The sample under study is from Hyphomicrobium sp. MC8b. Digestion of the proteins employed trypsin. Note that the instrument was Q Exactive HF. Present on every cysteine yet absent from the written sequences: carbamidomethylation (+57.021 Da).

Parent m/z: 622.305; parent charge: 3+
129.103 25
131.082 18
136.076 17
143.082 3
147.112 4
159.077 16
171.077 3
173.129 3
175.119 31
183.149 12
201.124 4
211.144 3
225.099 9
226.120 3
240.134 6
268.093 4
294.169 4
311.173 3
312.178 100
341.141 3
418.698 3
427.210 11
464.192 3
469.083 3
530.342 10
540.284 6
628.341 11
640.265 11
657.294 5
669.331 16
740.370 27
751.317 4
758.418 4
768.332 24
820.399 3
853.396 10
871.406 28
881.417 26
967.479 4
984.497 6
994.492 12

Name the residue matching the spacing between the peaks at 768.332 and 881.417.
Delta = 113.085; match: leucine or isoleucine (L/I) (residue mass 113.084).

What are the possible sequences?
1) SAESHQQLLMAELDHR	99%

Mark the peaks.
175.12 -> y1, 312.18 -> y2, 427.21 -> y3, 540.28 -> y4, 669.33 -> y5, 740.37 -> y6, 871.41 -> y7, 984.50 -> y8, 159.08 -> b2, 640.27 -> b6, 768.33 -> b7, 881.42 -> b8, 994.49 -> b9, 294.17 -> y2-H2O, 853.40 -> y7-H2O, 967.48 -> y8-NH3, 131.08 -> a2, 225.10 -> internal SH

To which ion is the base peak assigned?
The ion observed at m/z 312.178 is y2. It represents the last 2 residues (HR), charge 1+.

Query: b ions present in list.
b2, b6, b7, b8 and b9.

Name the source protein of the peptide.
Blue-light-activated histidine kinase (SAMN04488557_1676, A0A1I7NDD8, Hyphomicrobium facile), residues 284 to 299.

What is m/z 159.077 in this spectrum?
m/z 159.077 is due to b2, that is, the first 2 residues (SA), charge 1+.